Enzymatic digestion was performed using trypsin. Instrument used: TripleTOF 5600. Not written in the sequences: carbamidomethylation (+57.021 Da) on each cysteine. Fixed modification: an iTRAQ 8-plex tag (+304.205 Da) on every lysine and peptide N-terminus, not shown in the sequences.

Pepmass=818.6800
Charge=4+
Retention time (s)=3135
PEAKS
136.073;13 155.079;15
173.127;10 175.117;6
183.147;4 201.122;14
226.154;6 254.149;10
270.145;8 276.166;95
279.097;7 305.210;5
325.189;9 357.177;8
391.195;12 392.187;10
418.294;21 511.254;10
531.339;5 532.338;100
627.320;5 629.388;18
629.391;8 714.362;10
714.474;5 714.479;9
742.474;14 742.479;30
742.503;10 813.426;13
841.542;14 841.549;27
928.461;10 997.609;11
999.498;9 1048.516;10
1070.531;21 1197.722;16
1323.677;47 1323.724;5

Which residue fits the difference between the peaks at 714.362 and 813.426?
The residue matching the gap of 99.064 is valine (V), residue mass 99.068.

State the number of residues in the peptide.
29 residues long.

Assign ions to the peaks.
{"y1": 175.117, "y2": 276.166, "y3": 391.195, "y5": 627.320, "y6": 714.362, "y7": 813.426, "y8": 928.461, "y9": 999.498, "y10": 1070.531, "y13": 1323.677, "b1": 418.294, "b2": 532.338, "b3": 629.391, "b4": 742.474, "b5": 841.542, "b7-H2O": 997.609, "b9-H2O": 1197.722, "a4": 714.479, "int(SL-CO)": 173.127, "int(SL)": 201.122, "int(PGV)": 254.149, "int(YD)": 279.097, "int(NPL)": 325.189, "int(DIAG)": 357.177, "int(PGVAAD)": 511.254, "imm. Y": 136.073, "cleaved tag": 305.210}

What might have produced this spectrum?
1. LNPLVSSLSLYDIAGTPGVAADVSHVN[+0.9840]TR - almost certain, 99%